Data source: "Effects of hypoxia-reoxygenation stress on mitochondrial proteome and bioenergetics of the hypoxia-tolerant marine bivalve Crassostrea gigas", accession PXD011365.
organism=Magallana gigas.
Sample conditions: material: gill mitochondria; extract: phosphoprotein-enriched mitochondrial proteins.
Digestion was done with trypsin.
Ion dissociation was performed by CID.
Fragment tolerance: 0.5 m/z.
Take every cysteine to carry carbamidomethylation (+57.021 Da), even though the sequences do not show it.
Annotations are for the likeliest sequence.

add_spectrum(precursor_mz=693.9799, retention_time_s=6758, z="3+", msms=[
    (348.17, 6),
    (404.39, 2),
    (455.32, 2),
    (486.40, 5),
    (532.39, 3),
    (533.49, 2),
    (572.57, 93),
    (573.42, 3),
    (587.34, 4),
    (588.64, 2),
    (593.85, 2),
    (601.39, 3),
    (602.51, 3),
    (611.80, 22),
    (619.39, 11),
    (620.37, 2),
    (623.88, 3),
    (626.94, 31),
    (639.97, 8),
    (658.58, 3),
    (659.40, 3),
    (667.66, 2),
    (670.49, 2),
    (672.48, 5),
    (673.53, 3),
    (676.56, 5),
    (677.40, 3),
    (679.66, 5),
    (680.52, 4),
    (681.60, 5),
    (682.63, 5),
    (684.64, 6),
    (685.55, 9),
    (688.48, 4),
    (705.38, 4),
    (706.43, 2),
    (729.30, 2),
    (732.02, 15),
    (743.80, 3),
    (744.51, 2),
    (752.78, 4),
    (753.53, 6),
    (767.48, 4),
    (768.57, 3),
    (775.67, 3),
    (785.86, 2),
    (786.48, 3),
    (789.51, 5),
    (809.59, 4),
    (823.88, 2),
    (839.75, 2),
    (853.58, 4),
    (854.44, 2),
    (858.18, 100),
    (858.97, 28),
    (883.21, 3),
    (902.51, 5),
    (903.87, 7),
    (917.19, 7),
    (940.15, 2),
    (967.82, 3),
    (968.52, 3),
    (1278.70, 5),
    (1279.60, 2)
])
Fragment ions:
- b3-H2O, 348.17
- y14^3+, 572.57
- y4-H2O, 601.39
- y4, 619.39
- y4 M+1, 620.37
- y15^3+, 626.94
- y10^2+, 639.97
- b6, 705.38
- y6, 789.51
- y13^2+, 809.59
- y14^2+, 858.18
- y10, 1278.70
- y10 M+1, 1279.60
Call: DSYPLEPPNYDGIFHCR
Chance of being right: 99%
Not ruled out: none found
Formula: C93H130N24O29S
Precursor mass error: +1.1 ppm
Bonds covered: 7 of 16
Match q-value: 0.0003
Order taken from the database: D1-S2, L5-E6, P8-D11, G12-I13, F14-R17